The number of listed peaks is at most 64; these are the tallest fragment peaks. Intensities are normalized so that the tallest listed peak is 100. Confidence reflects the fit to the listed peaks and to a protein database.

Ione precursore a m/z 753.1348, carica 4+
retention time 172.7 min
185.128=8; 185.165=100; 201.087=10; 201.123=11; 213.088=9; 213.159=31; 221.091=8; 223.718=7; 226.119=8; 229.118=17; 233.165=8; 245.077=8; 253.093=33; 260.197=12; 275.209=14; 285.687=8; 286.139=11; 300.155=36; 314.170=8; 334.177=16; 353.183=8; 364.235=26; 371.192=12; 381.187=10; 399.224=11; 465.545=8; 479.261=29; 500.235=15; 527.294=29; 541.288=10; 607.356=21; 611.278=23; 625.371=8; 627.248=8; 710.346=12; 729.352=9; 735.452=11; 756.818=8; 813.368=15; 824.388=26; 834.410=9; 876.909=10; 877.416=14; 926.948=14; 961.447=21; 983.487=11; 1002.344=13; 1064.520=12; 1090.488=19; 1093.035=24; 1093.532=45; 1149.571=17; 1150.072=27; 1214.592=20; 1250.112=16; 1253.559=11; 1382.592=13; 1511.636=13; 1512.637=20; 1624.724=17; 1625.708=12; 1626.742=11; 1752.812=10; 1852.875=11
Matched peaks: y5 (611.278), y6 +V (710.346), y7 +N (824.388), y8 +H (961.447), y9 +E (1090.488), y10 +Y (1253.559), y11 +E (1382.592), y12 +E (1511.636), y13 +L (1624.724), y14 +K (1752.812), y14++ (876.909), y17++ +YLV (1064.520), y18++ +G (1093.035), y19++ +L (1149.571), b2 +IV (213.159), b4 +AD (399.224), a2 (185.165), VAD internal (286.139), ADL internal (300.155), LAE internal (314.170), LGY internal (334.177), ADLA internal (371.192), y14++ iso1 (877.416), y18++ iso1 (1093.532), y19++ iso1 (1150.072), y12 iso1 (1512.637)
Best hit: IVADLAELGYLVKLEEYEHNVGYSER (99%)
Modifications: none; Molecular formula: C136H209N33O44; Monoisotopic mass: 3008.5131 Da; Share of listed intensity explained: 53%; Cleavages seen: 15 of 25; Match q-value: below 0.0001; Species: Chlorobaculum tepidum; Order not fixed by the main ion series: I1-V2, A3-D4, L5-E7, Y10-V12, G22-R26

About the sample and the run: This sample is of Chlorobaculum tepidum TLS origin. Lysis in S-TRAP buffer, TCEP/IAA, S-TRAP digestion, C18 desalting; nanoLC (C18, 45 min gradient for globules, 180 min for cells) on Orbitrap Fusion Lumos, DDA, HCD. The sample: material: whole cell lysate; time: 40 hours post incubation. The proteins had been digested by trypsin. Fragmentation mode: HCD.